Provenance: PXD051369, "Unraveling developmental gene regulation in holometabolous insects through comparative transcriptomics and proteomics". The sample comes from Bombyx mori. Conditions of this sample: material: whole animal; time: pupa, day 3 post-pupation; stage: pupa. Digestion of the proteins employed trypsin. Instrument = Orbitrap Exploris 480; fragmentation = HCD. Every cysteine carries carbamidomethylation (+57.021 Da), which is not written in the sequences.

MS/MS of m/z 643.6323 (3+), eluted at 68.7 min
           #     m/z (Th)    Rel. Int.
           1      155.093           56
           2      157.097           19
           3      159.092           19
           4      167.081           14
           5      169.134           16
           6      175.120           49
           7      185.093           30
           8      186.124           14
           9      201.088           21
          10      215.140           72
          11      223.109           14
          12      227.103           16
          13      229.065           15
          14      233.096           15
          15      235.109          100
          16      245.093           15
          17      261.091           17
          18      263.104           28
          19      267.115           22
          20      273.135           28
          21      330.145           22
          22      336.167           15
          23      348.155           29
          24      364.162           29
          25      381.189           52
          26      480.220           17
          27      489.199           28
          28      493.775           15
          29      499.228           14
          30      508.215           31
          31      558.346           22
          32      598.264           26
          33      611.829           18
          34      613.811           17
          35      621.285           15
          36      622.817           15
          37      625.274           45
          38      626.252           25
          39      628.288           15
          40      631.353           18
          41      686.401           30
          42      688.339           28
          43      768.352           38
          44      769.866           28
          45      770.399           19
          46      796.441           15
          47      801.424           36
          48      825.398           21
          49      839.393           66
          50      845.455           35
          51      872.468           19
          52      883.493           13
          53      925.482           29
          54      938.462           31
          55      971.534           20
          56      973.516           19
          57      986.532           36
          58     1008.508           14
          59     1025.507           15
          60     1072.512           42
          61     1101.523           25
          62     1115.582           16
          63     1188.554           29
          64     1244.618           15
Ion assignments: y1 +R 175.120; y5 558.346; y6 +Q 686.401; y7 +D 801.424; y9 +GK 986.532; y9++ 493.775; y10 +E 1115.582; y11 +E 1244.618; y11++ 622.817; y12++ +M 688.339; y13++ +Y 769.866; b2 +DF 263.104; y11-H2O++ 613.811; y14-NH3++ 825.398; b2-H2O 245.093; a2 235.109
Putative peptide: DFQYMEEGKDQGLNVR (99%)
Theoretical neutral mass: 1927.8734 Da
Matched intensity: 28%
Cleavages seen: 10 of 15
Protein: ENTH domain-containing protein (A0A8R2DKM7)
Protein positions: 117-132
Species: Bombyx mori
Residues the ladder does not order: D1-F2, G8-K9, G12-V15